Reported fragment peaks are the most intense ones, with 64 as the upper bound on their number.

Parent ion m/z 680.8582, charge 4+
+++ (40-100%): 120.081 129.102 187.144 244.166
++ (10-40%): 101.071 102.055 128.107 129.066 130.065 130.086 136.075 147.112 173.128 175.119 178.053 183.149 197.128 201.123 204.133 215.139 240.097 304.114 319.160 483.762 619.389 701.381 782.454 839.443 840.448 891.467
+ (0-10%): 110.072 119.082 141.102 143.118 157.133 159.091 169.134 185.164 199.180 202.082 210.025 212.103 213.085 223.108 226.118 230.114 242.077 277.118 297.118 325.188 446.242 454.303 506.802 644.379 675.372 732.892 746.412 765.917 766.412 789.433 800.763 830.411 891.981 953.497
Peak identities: y1 +K 147.112, y2 +G 204.133, y3 +D 319.160, y13++ 701.381, y14++ +E 765.917, y15++ +F 839.443, y17++ +EV 953.497, b2 +VT 201.123, y1-H2O 129.102, y1-NH3 130.086, a2 173.128, Imm-Q 101.071, Imm-E 102.055, Imm-F 120.081, y14++ isotope 766.412
Proposed peptide: VTQDELKEVFEDAAEIRLVSKDGK as its M+1 isotope [probable]
PTMs: none; Matched intensity: 41%; Protein's organism: Homo sapiens; Precursor neutral mass: 2719.404 Da (M+1 peak)

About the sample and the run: Organism of origin: Homo sapiens. Protease: trypsin. Fragmentation mode: HCD.